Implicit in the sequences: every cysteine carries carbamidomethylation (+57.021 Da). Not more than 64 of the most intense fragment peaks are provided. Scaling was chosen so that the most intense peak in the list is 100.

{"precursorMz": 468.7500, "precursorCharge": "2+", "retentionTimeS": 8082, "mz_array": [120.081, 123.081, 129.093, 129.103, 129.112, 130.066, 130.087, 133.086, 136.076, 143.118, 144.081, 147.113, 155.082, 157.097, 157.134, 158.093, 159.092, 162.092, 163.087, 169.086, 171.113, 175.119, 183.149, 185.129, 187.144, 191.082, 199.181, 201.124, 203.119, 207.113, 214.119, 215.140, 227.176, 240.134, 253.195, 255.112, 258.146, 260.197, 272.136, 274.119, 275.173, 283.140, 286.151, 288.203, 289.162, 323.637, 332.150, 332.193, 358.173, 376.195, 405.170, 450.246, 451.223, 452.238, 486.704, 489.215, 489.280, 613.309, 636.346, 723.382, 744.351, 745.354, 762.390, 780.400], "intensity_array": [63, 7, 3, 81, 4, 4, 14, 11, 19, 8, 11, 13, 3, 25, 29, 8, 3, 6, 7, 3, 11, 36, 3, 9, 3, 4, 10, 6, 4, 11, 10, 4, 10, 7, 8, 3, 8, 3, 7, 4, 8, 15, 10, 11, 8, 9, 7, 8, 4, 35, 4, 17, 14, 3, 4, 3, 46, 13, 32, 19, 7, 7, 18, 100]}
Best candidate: [Carbamyl]-IGSFLSNR (0.99)
Mods: carbamylation on the N-terminus
Precursor error: +3.2 ppm
Intensity explained: 56%
Source protein: Centrosomal protein 43 (CEP43, O95684)
Location: 226-233
Taxon: Homo sapiens
Stretches of unproven order: none
Fragment matches: 780.400: y7; 129.103: a1; 120.081: immonium F; 489.280: y4; 175.119: y1; 376.195: y3; 636.346: y5; 157.097: b1; 723.382: y6; 283.140: b3-H2O; 214.119: b2; 158.093: y1-NH3; 289.162: y2; 272.136: y2-NH3; 745.354: b7-NH3; 201.124: internal-LS

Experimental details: Material from Homo sapiens was analysed. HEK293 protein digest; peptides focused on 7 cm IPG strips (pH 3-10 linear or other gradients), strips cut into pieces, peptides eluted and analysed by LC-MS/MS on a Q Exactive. Recorded for this sample: run type: fraction series; strain: HEK293; material: cells; dose: 250 µg peptide; fraction: 05. The protein sample was treated with trypsin for digestion. The data were collected using HCD fragmentation.